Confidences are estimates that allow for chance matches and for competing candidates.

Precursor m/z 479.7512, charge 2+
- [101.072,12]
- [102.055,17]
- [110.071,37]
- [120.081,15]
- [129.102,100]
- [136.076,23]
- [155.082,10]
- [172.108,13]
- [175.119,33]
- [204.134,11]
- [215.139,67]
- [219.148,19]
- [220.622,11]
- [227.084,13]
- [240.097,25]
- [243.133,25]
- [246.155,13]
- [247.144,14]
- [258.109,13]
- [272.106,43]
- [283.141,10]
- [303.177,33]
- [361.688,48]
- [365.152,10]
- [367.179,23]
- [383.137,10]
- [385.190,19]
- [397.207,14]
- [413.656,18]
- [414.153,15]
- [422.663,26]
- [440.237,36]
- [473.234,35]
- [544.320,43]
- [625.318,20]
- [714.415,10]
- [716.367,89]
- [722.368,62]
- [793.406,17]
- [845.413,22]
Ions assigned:
y7+ 716.37
a2+ 215.14
y5+ 544.32
y1+ 175.12
b2+ 243.13
y8+ 845.41
E immonium 102.06
y2+ 246.16
Q immonium 101.07
Plausible peptides:
* LEGN(+0.98)GQLAR 0.98
Modifications: deamidation on N4
Elemental formula: C39H67N13O15
Theoretical neutral mass: 957.4880 Da
Mass error: -0.1 ppm
Matched intensity: 30%
Bond coverage: 5 of 8
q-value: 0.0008
Neutral mass: 957.488 Da
Order taken from the database: G3-N4, G5-L7

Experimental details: The peptides come from proteins digested with trypsin. Measured on Q Exactive HF (HCD).